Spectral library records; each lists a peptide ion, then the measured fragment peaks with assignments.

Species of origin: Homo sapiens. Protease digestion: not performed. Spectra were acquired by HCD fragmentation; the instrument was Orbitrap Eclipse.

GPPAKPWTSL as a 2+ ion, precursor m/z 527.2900
pico m/z 110.071, int. 9; pico m/z 115.087, int. 10; pico m/z 120.081, int. 22; pico m/z 127.087, int. 94 [a2+]; pico m/z 129.102, int. 32; pico m/z 155.082, int. 41 [b2+]; pico m/z 166.086, int. 12; pico m/z 173.129, int. 9;
pico m/z 185.165, int. 29; pico m/z 213.160, int. 8; pico m/z 219.134, int. 20 [y2+]; pico m/z 219.149, int. 10; pico m/z 226.119, int. 19; pico m/z 244.214, int. 8; pico m/z 252.135, int. 7 [b3+]; pico m/z 284.140, int. 15 [internal PW];
pico m/z 297.193, int. 10 [internal PAK]; pico m/z 326.172, int. 15; pico m/z 343.198, int. 16; pico m/z 358.198, int. 17; pico m/z 385.188, int. 9 [internal PWT]; pico m/z 412.730, int. 9; pico m/z 467.335, int. 21; pico m/z 468.247, int. 11;
pico m/z 485.273, int. 18; pico m/z 583.383, int. 9; pico m/z 585.304, int. 8 [y5-H2O+]; pico m/z 603.314, int. 53 [y5+]; pico m/z 681.373, int. 10 [internal PAKPWT]; pico m/z 697.424, int. 9; pico m/z 711.441, int. 18; pico m/z 714.403, int. 7;
pico m/z 731.411, int. 13 [y6+]; pico m/z 759.414, int. 9; pico m/z 768.405, int. 8; pico m/z 802.446, int. 12 [y7+]; pico m/z 807.400, int. 14; pico m/z 842.462, int. 8; pico m/z 888.460, int. 10; pico m/z 899.499, int. 100 [y8+]
ID confidence: very strong

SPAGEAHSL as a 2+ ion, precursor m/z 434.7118
pico m/z 129.102, int. 31; pico m/z 132.102, int. 6 [y1+]; pico m/z 141.102, int. 26 [internal PA-CO]; pico m/z 157.097, int. 100 [a2+]; pico m/z 169.097, int. 16 [internal PA]; pico m/z 185.092, int. 57 [b2+]; pico m/z 186.124, int. 7; pico m/z 209.104, int. 14 [internal AH];
pico m/z 225.099, int. 9 [internal HS]; pico m/z 238.119, int. 12 [b3-H2O+]; pico m/z 256.130, int. 16 [b3+]; pico m/z 268.135, int. 14; pico m/z 282.133, int. 22; pico m/z 311.651, int. 10; pico m/z 316.644, int. 6 [b7-H2O++]; pico m/z 325.649, int. 25 [b7++];
pico m/z 334.654, int. 16; pico m/z 338.183, int. 13 [y3-H2O+]; pico m/z 355.162, int. 7 [internal PAGE]; pico m/z 356.193, int. 34 [y3+]; pico m/z 367.173, int. 12; pico m/z 382.191, int. 18 [y8-H2O++]; pico m/z 391.196, int. 64 [y8++]; pico m/z 395.168, int. 19 [internal GEAH];
pico m/z 402.742, int. 5; pico m/z 409.220, int. 7 [y4-H2O+]; pico m/z 427.231, int. 17 [y4+]; pico m/z 438.211, int. 22; pico m/z 466.205, int. 32; pico m/z 482.200, int. 16; pico m/z 553.237, int. 21; pico m/z 563.259, int. 8 [internal PAGEAH];
pico m/z 571.247, int. 5; pico m/z 595.284, int. 19 [y6-H2O+]; pico m/z 613.294, int. 49 [y6+]; pico m/z 666.321, int. 26 [y7-H2O+]; pico m/z 684.331, int. 80 [y7+]; pico m/z 711.877, int. 6; pico m/z 712.379, int. 7; pico m/z 781.384, int. 5 [y8+]
ID confidence: very strong

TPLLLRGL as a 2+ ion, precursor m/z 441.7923
pico m/z 102.091, int. 7; pico m/z 120.081, int. 7; pico m/z 123.117, int. 18; pico m/z 129.102, int. 13; pico m/z 136.076, int. 7; pico m/z 143.094, int. 15; pico m/z 153.102, int. 7; pico m/z 171.113, int. 28 [a2+];
pico m/z 183.149, int. 38 [internal PL-CO]; pico m/z 184.133, int. 9; pico m/z 190.123, int. 4; pico m/z 193.139, int. 5; pico m/z 199.108, int. 13 [b2+]; pico m/z 199.180, int. 6; pico m/z 202.107, int. 30; pico m/z 208.133, int. 4;
pico m/z 211.144, int. 18 [internal PL]; pico m/z 216.123, int. 7; pico m/z 226.144, int. 4; pico m/z 245.150, int. 4; pico m/z 253.166, int. 5; pico m/z 264.160, int. 5; pico m/z 281.051, int. 4; pico m/z 282.170, int. 82;
pico m/z 284.186, int. 9; pico m/z 284.684, int. 9; pico m/z 294.181, int. 4 [b3-H2O+]; pico m/z 299.062, int. 5; pico m/z 300.181, int. 12; pico m/z 312.192, int. 7 [b3+]; pico m/z 318.215, int. 5; pico m/z 328.198, int. 4 [y3-NH3+];
pico m/z 334.727, int. 9; pico m/z 345.224, int. 7 [y3+]; pico m/z 391.268, int. 38 [y7++]; pico m/z 458.309, int. 44 [y4+]; pico m/z 485.286, int. 9; pico m/z 571.393, int. 100 [y5+]; pico m/z 684.476, int. 92 [y6+]; pico m/z 781.529, int. 18 [y7+]
ID confidence: very strong

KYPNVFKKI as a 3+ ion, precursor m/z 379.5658
pico m/z 120.081, int. 32 [F immonium]; pico m/z 129.102, int. 100; pico m/z 132.102, int. 6 [y1+]; pico m/z 136.076, int. 27 [Y immonium]; pico m/z 147.113, int. 5; pico m/z 167.082, int. 5; pico m/z 172.602, int. 5; pico m/z 181.134, int. 5;
pico m/z 184.108, int. 6 [internal PN-CO]; pico m/z 186.124, int. 4; pico m/z 212.103, int. 38 [internal PN]; pico m/z 243.171, int. 7 [y2-NH3+]; pico m/z 247.144, int. 21 [internal VF]; pico m/z 257.198, int. 11 [internal KK]; pico m/z 260.197, int. 33 [y2+]; pico m/z 261.124, int. 5 [internal YP];
pico m/z 274.155, int. 6 [b2-H2O+]; pico m/z 275.139, int. 13 [b2-NH3+]; pico m/z 276.171, int. 21 [internal FK]; pico m/z 292.166, int. 10 [b2+]; pico m/z 311.172, int. 20 [internal PNV]; pico m/z 357.718, int. 4; pico m/z 375.167, int. 6 [internal YPN]; pico m/z 387.272, int. 4;
pico m/z 388.292, int. 13 [y3+]; pico m/z 389.219, int. 4 [b3+]; pico m/z 404.266, int. 5 [internal FKK]; pico m/z 413.219, int. 4; pico m/z 414.754, int. 4 [y7-NH3++]; pico m/z 421.256, int. 7; pico m/z 422.277, int. 4; pico m/z 423.267, int. 14 [y7++];
pico m/z 445.788, int. 5; pico m/z 458.240, int. 10 [internal PNVF]; pico m/z 486.235, int. 16 [b4-NH3+]; pico m/z 492.269, int. 6; pico m/z 503.262, int. 8 [b4+]; pico m/z 535.361, int. 14 [y4+]; pico m/z 732.441, int. 13; pico m/z 748.472, int. 7 [y6+]
ID confidence: very strong